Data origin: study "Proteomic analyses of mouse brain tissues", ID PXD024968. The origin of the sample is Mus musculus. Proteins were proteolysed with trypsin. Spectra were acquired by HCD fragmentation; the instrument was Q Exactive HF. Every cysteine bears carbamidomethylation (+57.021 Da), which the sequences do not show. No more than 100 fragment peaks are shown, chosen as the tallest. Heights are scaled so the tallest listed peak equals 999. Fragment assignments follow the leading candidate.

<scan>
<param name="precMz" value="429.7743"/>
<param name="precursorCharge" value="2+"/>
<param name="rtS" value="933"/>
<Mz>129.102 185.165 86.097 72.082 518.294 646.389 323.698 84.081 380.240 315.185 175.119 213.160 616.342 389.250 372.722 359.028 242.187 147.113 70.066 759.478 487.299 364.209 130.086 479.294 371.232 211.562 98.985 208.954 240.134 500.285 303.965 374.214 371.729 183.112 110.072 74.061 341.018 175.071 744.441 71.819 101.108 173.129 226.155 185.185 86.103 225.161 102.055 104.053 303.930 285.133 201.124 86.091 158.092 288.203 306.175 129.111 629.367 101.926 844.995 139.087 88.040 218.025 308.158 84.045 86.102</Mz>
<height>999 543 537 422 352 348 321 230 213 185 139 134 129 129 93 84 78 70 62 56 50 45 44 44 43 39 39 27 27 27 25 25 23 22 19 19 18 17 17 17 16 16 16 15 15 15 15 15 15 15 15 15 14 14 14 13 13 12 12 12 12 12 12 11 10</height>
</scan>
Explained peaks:
| m/z | ion |
|---|---|
| 175.119 | y1 +R |
| 288.203 | y2 +I |
| 389.250 | y3 +T |
| 518.294 | y4 +E |
| 646.389 | y5 +K |
| 323.698 | y5^2+ |
| 759.478 | y6 +L |
| 380.240 | y6^2+ |
| 213.160 | b2 +VL |
| 158.092 | y1-NH3 |
| 500.285 | y4-H2O |
| 629.367 | y5-NH3 |
| 315.185 | y5-NH3^2+ |
| 371.232 | y6-H2O^2+ |
| 371.729 | y6-NH3^2+ |
| 185.165 | a2 |
| 242.187 | internal LK |
| 72.082 | immonium V |
| 74.061 | immonium T |
| 84.045 | immonium E-H2O |
| 84.081 | immonium K-NH3 |
| 86.097 | immonium L/I |
| 101.108 | immonium K |
| 102.055 | immonium E |
Candidates:
1. VLKETIR (0.99)
PTMs: none
Formula: C38H71N11O11